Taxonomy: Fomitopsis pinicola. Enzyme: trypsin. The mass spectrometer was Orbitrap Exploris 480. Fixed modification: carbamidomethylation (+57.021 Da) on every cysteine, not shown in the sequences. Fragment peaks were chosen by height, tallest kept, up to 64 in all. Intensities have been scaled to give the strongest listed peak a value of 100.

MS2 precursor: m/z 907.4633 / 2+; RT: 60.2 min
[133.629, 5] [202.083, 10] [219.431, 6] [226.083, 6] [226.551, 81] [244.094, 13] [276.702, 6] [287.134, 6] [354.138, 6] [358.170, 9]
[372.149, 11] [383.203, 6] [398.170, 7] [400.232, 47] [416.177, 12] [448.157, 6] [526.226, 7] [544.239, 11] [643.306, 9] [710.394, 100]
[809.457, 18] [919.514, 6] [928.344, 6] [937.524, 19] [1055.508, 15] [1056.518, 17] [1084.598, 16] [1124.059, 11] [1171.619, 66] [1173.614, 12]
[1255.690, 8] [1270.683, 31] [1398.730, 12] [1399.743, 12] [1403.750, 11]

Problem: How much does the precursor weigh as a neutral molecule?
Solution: Take the m/z, subtract 1.00728, multiply what remains by 2, and you get 1812.912 Da.

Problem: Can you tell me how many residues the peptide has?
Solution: Its length is 17 residues.

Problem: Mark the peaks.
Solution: 400.232 = y4+, 710.394 = y7+, 809.457 = y8+, 937.524 = y9+, 1084.598 = y10+, 1171.619 = y11+, 1270.683 = y12+, 1398.730 = y13+, 287.134 = b3+, 416.177 = b4+, 544.239 = b5+, 643.306 = b6+, 383.203 = y4-NH3+, 398.170 = b4-H2O+, 526.226 = b5-H2O+, 226.083 = int. NE-H2O, 244.094 = int. NE, 354.138 = int. NEQ-H2O, 372.149 = int. NEQ, 1399.743 = y13+ M+1

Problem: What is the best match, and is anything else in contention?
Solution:
#1 TANEQVSFQVPNVPAGR	99%

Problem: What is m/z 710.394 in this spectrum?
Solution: The signal at m/z 710.394 corresponds to y7+, namely the last 7 residues (PNVPAGR), charge 1+.

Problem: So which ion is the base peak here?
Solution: The ion observed at m/z 710.394 is y7+. It represents the last 7 residues (PNVPAGR), charge 1+.

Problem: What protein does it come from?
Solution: Yeast cell wall synthesis Kre9/Knh1-like N-terminal domain-containing protein (FOMPIDRAFT_1025419, S8DSU7, Fomitopsis schrenkii), residues 72 to 88.